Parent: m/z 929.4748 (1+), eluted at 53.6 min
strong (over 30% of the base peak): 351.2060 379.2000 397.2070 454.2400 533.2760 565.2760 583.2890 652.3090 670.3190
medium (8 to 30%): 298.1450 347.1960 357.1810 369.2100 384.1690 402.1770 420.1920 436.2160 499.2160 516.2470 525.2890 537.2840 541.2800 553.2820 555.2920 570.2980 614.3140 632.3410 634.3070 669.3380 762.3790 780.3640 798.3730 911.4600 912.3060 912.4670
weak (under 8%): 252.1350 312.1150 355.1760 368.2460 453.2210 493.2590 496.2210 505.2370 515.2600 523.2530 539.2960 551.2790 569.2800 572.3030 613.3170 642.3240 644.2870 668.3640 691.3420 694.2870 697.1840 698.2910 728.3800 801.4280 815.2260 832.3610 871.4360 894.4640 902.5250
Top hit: EPAVWSQL
Match probability: 99%
Lower-ranked matches: none close
Modified residues: none
Cleavages seen: 5 of 7
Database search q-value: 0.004
Order not shown by the fragments: E1-A3
Assignments: 298.1450 b(3), 347.1960 y(3), 369.2100 a(4), 379.2000 b(4)-H2O, 384.1690 int WSQ-H2O, 397.2070 b(4), 402.1770 int WSQ, 454.2400 int PAVW, 515.2600 y(4)-H2O, 516.2470 y(4)-NH3, 533.2760 y(4), 541.2800 int PAVWS, 555.2920 a(5), 565.2760 b(5)-H2O, 583.2890 b(5), 614.3140 y(5)-H2O, 632.3410 y(5), 642.3240 a(6), 652.3090 b(6)-H2O, 669.3380 int PAVWSQ, 670.3190 b(6), 780.3640 b(7)-H2O, 798.3730 b(7), 911.4600 prec-H2O, 912.4670 prec-NH3

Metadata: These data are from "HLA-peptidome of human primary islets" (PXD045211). Source species: Homo sapiens. Sample details: material: pancreatic islets; clinical group: non-diabetic donor; treatment: none (untreated); extract: HLA class I-bound peptides (W6/32 immunoprecipitation). Enzyme: none (no digestion step). Instrument of acquisition: timsTOF SCP.